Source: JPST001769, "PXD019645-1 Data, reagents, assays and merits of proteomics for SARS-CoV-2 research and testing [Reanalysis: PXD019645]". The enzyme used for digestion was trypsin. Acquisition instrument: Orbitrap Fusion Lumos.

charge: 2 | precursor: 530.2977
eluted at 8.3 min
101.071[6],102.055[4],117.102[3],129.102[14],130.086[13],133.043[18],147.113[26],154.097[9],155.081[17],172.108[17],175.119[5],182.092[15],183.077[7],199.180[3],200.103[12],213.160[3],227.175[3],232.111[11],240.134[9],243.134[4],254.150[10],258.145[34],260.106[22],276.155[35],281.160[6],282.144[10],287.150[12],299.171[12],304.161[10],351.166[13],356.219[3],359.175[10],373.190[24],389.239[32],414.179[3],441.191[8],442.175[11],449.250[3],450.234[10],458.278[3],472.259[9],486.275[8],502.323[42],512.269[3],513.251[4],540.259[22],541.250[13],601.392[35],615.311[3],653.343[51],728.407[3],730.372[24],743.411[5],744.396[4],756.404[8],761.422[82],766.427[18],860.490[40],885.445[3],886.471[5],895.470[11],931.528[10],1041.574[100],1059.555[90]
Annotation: 101.071 is a1 | 102.055 is imm E | 129.102 is y1-18 | 130.086 is y1-17 | 133.043 is imm C(cam) | 147.113 is y1 | 172.108 is a2 | 182.092 is b2-18 | 183.077 is b2-17 | 199.180 is internal LI-28 | 200.103 is b2 | 213.160 is internal VL | 227.175 is internal LI | 232.111 is internal VC(+57.02)-28 | 243.134 is internal IE | 258.145 is y2-18 | 260.106 is internal VC(+57.02) | 276.155 is y2 | 281.160 is b3-18 | 282.144 is b3-17 | 299.171 is b3 | 356.219 is internal LIE | 359.175 is internal VC(+57.02)V | 373.190 is internal C(+57.02)VL | 389.239 is y3 | 441.191 is b4-18 | 442.175 is b4-17 | 472.259 is internal VC(+57.02)VL | 486.275 is internal C(+57.02)VLI | 502.323 is y4 | 540.259 is b5-18 | 601.392 is y5 | 653.343 is b6-18 | 743.411 is y6-18 | 744.396 is y6-17 | 761.422 is y6 | 766.427 is b7-18 | 860.490 is y7 | 895.470 is b8-18 | 931.528 is y8
Call: QAVC(+57.02)VLIEK, probability 0.99
Modified residues: carbamidomethylation on C4
Calculated monoisotopic mass: 1058.5794 Da
Explained intensity: 66%
Bond coverage: 8 of 8
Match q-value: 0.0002
Neutral mass: 1058.581 Da
Residues whose order the peaks leave open: none